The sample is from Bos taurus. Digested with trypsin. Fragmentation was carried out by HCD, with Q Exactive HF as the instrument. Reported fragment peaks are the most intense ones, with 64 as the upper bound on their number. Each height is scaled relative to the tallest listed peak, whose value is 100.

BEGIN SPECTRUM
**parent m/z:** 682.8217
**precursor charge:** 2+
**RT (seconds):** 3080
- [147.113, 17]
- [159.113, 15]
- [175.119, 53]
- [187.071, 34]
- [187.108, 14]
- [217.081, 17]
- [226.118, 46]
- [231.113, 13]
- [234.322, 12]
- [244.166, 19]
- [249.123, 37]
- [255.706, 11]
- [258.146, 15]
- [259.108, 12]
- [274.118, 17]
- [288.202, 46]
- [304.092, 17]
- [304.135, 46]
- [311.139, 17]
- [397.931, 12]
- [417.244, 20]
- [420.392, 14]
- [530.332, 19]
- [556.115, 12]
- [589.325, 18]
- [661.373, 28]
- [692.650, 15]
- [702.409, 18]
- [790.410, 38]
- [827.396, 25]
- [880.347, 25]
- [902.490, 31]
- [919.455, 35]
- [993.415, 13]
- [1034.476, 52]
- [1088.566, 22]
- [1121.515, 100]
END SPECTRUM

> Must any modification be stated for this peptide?
No, none to report.

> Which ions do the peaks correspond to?
int(SV-CO) = 159.113, y1 = 175.119, int(SV) = 187.108, b3-H2O = 226.118, y2 = 288.202, y3 = 417.244, y4 = 530.332, y5 = 661.373, y6 = 790.410, y7 = 919.455, y8 = 1034.476, y9 = 1121.515

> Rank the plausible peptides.
GSVSDEEMLELR
ID confidence: 0.99

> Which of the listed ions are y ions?
y1, y2, y3, y4, y5, y6, y7, y8 and y9.

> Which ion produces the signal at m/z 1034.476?
m/z 1034.476 is labelled y8, which refers to the last 8 residues (DEEMLELR), charge 1+.

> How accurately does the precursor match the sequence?
Referenced to the computed m/z of 682.8217, the error is -0.1 ppm.